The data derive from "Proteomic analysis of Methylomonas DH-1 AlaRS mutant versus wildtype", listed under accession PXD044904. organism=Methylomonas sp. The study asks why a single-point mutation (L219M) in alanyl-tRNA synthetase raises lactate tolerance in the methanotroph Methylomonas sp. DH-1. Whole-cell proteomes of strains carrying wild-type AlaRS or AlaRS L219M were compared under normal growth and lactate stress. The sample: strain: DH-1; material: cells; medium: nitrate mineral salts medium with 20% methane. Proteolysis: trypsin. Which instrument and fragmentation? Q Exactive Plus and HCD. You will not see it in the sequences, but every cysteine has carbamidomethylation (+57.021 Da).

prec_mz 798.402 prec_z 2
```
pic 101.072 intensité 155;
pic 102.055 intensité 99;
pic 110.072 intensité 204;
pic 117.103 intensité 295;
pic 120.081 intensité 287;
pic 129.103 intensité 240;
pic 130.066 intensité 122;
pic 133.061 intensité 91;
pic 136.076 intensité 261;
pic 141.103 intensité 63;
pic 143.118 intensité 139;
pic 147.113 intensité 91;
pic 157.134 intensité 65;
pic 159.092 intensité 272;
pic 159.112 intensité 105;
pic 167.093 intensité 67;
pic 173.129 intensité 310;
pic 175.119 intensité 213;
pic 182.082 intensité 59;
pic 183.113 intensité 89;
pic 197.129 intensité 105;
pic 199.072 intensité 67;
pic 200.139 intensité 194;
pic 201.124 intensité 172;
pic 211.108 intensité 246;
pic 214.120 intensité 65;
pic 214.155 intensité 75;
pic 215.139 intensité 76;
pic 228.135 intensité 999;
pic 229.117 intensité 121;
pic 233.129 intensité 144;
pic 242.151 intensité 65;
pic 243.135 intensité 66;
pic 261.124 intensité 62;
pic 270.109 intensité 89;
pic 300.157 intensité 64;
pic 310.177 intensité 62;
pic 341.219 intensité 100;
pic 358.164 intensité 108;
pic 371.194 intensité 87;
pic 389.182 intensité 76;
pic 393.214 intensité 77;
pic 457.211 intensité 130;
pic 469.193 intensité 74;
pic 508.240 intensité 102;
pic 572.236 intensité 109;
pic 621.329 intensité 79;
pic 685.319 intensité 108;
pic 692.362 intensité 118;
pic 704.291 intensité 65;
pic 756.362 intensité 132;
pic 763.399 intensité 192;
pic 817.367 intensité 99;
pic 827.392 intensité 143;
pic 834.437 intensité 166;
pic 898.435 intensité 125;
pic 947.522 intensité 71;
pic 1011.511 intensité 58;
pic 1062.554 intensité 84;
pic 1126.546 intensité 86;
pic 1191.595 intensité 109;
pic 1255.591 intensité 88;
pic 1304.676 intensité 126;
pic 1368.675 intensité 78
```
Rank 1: VQIEDLAAALDM[+15.9949]YK
Assignment confidence: confident, 99%
Modifications: oxidation on M12 | Elemental formula: C70H114N16O24S | Theoretical neutral mass: 1594.7913 Da | Measured neutral mass: 1594.789 Da | Order taken from the database: V1-Q2
Identified fragments:
ion	m/z
b2	228.135
imm Y	136.076
b2-NH3	211.108
y1-H2O	129.103
a2	200.139
y7-CH4SO	763.399
y8-CH4SO	834.437
imm Q	101.072
y7	827.392
y6	756.362
y3	457.211
y12-CH4SO	1304.676
y8	898.435
y6-CH4SO	692.362
y11-CH4SO	1191.595
y4	572.236
int. IED	358.164
y5	685.319
y4-CH4SO	508.240
b3	341.219
imm E	102.055
y1	147.113
y11	1255.591
int. QIE	371.194
y10	1126.546
y10-CH4SO	1062.554
y5-CH4SO	621.329
y12	1368.675
y3-CH4SO	393.214
y9-CH4SO	947.522
int. AAA	214.120
int. DLA	300.157
y2	310.177
y9	1011.511